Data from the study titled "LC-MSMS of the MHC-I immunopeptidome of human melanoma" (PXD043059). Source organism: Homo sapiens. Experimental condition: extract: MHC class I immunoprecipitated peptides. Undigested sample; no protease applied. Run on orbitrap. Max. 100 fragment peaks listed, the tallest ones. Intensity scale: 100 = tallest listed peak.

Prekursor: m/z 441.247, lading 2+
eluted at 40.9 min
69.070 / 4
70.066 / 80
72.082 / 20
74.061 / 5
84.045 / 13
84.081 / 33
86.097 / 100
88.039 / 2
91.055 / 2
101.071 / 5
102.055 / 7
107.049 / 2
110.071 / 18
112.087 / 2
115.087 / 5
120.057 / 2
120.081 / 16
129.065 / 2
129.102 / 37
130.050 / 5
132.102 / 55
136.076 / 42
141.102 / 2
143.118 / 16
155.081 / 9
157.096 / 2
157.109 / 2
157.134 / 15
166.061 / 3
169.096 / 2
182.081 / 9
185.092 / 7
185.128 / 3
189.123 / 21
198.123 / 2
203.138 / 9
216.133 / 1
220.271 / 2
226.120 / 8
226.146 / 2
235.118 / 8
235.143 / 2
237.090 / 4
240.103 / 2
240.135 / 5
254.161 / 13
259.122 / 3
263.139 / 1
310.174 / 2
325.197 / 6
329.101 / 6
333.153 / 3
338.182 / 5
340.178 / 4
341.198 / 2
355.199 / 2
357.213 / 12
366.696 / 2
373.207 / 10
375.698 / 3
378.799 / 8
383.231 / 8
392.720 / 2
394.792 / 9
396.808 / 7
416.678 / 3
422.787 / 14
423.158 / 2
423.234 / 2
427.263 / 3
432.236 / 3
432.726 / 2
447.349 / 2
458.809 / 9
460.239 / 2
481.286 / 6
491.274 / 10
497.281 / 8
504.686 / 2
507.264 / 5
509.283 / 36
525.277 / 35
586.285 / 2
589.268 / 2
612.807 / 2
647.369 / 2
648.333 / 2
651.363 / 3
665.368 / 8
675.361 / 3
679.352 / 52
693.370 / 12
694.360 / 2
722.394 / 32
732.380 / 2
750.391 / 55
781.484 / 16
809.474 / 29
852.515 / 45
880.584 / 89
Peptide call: RPAPSPSGI
Match probability: 99%
PTMs: none | Chemical formula: C38H64N12O12 | Explained intensity: 39% | Observed mass: 880.479 Da | Residues the ladder does not order: R1-P2, P6-S7
Matched peaks: 132.10 = y1, 189.12 = y2, 373.21 = y4, 460.24 = y5, 254.16 = b2, 325.20 = b3, 509.28 = b5, 693.37 = b7, 750.39 = b8, 375.70 = b8++, 355.20 = y4-H2O, 491.27 = b5-H2O, 675.36 = b7-H2O, 338.18 = b7-H2O++, 732.38 = b8-H2O, 366.70 = b8-H2O++, 481.29 = a5, 665.37 = a7, 722.39 = a8, 432.24 = precursor-H2O++, 70.07 = imm P, 86.10 = imm L/I, 112.09 = imm R-NH3